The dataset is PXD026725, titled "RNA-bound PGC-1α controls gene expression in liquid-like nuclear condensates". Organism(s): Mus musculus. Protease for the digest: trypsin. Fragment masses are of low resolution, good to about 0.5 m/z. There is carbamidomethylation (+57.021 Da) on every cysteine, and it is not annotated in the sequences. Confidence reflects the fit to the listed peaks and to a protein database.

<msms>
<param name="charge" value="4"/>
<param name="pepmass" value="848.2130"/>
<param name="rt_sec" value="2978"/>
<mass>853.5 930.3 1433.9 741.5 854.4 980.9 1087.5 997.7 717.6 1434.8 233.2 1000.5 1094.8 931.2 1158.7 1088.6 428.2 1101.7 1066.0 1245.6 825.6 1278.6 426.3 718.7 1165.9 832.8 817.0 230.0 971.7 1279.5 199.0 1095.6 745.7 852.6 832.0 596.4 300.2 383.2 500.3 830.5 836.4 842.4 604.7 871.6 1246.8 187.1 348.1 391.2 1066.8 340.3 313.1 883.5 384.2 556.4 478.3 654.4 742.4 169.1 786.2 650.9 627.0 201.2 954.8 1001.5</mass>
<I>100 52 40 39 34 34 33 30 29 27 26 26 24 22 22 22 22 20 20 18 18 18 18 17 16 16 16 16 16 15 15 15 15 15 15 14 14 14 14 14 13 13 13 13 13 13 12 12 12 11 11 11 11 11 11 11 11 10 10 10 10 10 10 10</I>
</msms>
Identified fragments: 741.5: y7; 997.7: y9; 1094.8: y10; 604.7: y11^2; 1433.9: y13; 717.6: y13^2; 930.3: y17^2; 980.9: y18^2; 654.4: y18^3; 1066.0: y20^2; 1165.9: y22^2; 1278.6: y24^2; 187.1: b2; 300.2: b3; 169.1: b2-H2O; 383.2: b4-H2O; 852.6: y8-NH3 or y24^3; 742.4: y7 iso1; 1095.6: y10 iso1; 1434.8: y13 iso1
Sequence: EGLTPYSSPQEAGITPVTKPELPKKPTPGLTR (90%)
Theoretical neutral mass: 3388.8242 Da | Error: -0.4 ppm | Share of listed intensity explained: 36% | Protein's organism: Mus musculus | Observed mass: 3388.823 Da | Residues whose order the peaks leave open: E1-G2, T4-S8, P9-Q10, E11-A12, G13-I14, P16-K19, P20-E21, P26-R32